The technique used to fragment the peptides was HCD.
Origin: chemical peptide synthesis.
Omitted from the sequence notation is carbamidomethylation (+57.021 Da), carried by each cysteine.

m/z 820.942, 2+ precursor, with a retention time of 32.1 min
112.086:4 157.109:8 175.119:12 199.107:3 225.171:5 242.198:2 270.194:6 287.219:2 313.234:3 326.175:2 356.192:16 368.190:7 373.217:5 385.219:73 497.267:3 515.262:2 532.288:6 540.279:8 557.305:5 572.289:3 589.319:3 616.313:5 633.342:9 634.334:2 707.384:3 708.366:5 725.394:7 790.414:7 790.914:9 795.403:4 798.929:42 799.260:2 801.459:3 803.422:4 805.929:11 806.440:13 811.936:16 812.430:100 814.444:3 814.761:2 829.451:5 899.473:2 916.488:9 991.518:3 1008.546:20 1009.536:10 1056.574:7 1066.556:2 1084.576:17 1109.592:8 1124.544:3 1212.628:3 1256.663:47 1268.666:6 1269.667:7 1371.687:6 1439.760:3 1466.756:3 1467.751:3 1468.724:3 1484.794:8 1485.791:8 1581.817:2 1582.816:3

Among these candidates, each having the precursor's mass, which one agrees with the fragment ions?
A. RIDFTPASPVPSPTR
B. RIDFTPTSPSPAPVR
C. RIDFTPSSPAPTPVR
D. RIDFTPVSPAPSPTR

Chosen: D (RIDFTPVSPAPSPTR).

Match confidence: near certain, 99%
What each peak is: 112.086 imm R-NH3 | 157.109 y_1-H2O | 175.119 y_1 | 199.107 internal TP | 242.198 a_2 | 270.194 b_2 | 356.192 y_3-NH3 | 368.190 b_3-NH3 | 373.217 y_3 | 385.219 b_3 | 515.262 b_4-NH3 | 532.288 b_4 | 540.279 y_5-NH3 | 557.305 y_5 | 616.313 b_5-NH3 | 633.342 b_5 | 707.384 y_7-H2O | 708.366 y_7-NH3 | 725.394 y_7 | 795.403 y_8-NH3 | 801.459 a_7 | 811.936 p-H2O 2+ | 812.430 y_8 | 829.451 b_7 | 899.473 b_8-NH3 | 916.488 b_8 | 991.518 y_10-NH3 | 1008.546 y_10 | 1066.556 b_10-H2O | 1084.576 b_10 | 1109.592 y_11 | 1256.663 y_12 | 1268.666 b_12 | 1269.667 b_12 M+1 | 1371.687 y_13 | 1466.756 b_14 | 1467.751 y_14-NH3 | 1484.794 y_14 | 1485.791 y_14 M+1